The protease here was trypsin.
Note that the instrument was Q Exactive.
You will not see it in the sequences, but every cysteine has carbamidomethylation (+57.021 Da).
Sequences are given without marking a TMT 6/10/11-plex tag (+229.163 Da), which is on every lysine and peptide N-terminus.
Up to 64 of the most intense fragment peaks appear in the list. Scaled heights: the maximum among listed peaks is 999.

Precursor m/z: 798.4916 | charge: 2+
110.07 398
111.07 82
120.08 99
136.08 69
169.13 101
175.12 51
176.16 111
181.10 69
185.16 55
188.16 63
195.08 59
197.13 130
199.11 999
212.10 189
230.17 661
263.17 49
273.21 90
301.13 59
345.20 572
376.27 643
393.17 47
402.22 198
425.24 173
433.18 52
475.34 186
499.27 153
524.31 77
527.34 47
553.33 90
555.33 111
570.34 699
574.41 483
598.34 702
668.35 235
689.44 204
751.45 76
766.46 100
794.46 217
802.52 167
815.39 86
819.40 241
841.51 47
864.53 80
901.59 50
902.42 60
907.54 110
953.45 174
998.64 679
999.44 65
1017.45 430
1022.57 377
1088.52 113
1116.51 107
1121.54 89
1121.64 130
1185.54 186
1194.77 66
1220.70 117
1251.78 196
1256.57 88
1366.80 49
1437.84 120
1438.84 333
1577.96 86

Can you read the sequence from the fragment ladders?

From precursor m/z 798.4916 and charge 2+, the neutral mass comes to 1594.969 Da.

y ladder, read from the C-terminal end, beginning with water plus a proton (19.018):
y1 376.27: +357.25 = K(+229.16)
y2 475.34: +99.07 = V
y3 574.41: +99.07 = V
y4 689.44: +115.03 = D
y5 802.52: +113.08 = L/I
y6 901.59: +99.07 = V
y7 998.64: +97.05 = P
y9 1194.77: +196.13 = a gap (could be P + V, in either order)
y10 1251.78: +57.01 = G
MH+ exceeds the last y ion by 344.20, corresponding to D with the terminal +229.16

The b ions, taken from the N-terminus, build up from a proton (1.007):
b1 345.20: +344.19 = D with the terminal +229.16
b2 402.22: +57.02 = G
b3 499.27: +97.05 = P
b4 598.34: +99.07 = V
b6 794.46: +196.12 = a gap (could be P + V, in either order)
b7 907.54: +113.08 = L/I
b8 1022.57: +115.03 = D
b9 1121.64: +99.07 = V
b10 1220.70: +99.06 = V
Subtract the last b ion from the whole peptide (MH+, less water): 357.27 = K(+229.16)

It matches DGPVPVIDVVK, which is 1594.970 Da by calculation. The mass differences alone cannot distinguish L from I.

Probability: 99%
Ion assignments: 376.27 -> y1; 475.34 -> y2; 574.41 -> y3; 689.44 -> y4; 802.52 -> y5; 901.59 -> y6; 998.64 -> y7; 1194.77 -> y9; 1251.78 -> y10; 345.20 -> b1; 402.22 -> b2; 499.27 -> b3; 598.34 -> b4; 794.46 -> b6; 907.54 -> b7; 1022.57 -> b8; 1121.64 -> b9; 1220.70 -> b10; 570.34 -> a4; 766.46 -> a6; 169.13 -> int. PV-CO; 197.13 -> int. PV; 425.24 -> int. PVID; 524.31 -> int. PVIDV; 230.17 -> whole tag